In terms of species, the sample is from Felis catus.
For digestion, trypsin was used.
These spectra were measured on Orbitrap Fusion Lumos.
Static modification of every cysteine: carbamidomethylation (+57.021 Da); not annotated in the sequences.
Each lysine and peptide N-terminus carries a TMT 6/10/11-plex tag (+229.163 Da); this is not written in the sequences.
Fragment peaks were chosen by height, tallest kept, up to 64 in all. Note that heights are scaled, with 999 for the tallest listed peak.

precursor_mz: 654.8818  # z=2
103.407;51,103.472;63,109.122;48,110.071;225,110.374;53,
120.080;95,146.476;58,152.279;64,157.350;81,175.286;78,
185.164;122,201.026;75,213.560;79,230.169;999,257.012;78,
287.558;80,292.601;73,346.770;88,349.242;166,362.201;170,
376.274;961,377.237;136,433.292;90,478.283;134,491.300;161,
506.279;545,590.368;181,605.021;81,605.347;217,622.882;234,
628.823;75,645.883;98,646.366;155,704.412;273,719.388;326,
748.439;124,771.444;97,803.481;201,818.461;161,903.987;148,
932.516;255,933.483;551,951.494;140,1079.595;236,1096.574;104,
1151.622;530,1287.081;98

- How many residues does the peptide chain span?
  The peptide has 7 residues.

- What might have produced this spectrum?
  FEVNVDK, almost certain, 99%

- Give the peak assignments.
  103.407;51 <?>,103.472;63 <?>,109.122;48 <?>,110.071;225 <?>,110.374;53 <?>,
120.080;95 <F immonium>,146.476;58 <?>,152.279;64 <?>,157.350;81 <?>,175.286;78 <?>,
185.164;122 <?>,201.026;75 <?>,213.560;79 <?>,230.169;999 <tag ion>,257.012;78 <?>,
287.558;80 <?>,292.601;73 <?>,346.770;88 <?>,349.242;166 <a1>,362.201;170 <?>,
376.274;961 <y1>,377.237;136 <b1>,433.292;90 <?>,478.283;134 <a2>,491.300;161 <y2>,
506.279;545 <b2>,590.368;181 <y3>,605.021;81 <?>,605.347;217 <b3>,622.882;234 <?>,
628.823;75 <?>,645.883;98 <?>,646.366;155 <precursor-NH3++>,704.412;273 <y4>,719.388;326 <b4>,
748.439;124 <?>,771.444;97 <?>,803.481;201 <y5>,818.461;161 <b5>,903.987;148 <?>,
932.516;255 <y6>,933.483;551 <b6>,951.494;140 <?>,1079.595;236 <?>,1096.574;104 <?>,
1151.622;530 <?>,1287.081;98 <?>

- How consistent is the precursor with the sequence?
  The mass error is 0.0 ppm, as the calculated m/z is 654.8818.